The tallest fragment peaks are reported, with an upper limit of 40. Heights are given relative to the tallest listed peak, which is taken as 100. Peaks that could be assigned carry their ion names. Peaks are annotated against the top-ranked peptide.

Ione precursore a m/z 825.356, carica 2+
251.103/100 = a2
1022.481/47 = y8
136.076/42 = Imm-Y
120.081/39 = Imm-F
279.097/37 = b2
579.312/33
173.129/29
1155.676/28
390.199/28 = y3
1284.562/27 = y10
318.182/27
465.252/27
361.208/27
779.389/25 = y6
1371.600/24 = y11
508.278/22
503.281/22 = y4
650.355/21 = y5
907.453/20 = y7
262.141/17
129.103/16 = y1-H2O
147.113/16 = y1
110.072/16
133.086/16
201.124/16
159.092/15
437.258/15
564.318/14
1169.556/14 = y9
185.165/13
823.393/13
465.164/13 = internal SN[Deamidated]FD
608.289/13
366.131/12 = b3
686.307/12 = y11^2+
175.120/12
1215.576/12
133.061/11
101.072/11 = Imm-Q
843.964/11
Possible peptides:
- DYSN[Deamidated]FDQEFLNEK 99%
Modified residues: deamidation on N4
Chemical formula: C73H100N16O28
Calculated monoisotopic mass: 1648.6893 Da
Bonds covered: 10 of 12
From protein: Protein kinase C delta type (PRKCD, Q05655)
Position in protein: 629-641
Precursor neutral mass: 1648.697 Da

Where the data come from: Taxonomy: Homo sapiens. Experimental condition: extract: multidrug inhibitor bead kinase enrichment; method: 2 m monolithic silica-C18 column, Q Exactive. Digestion of the proteins employed trypsin. Fragmentation technique: HCD.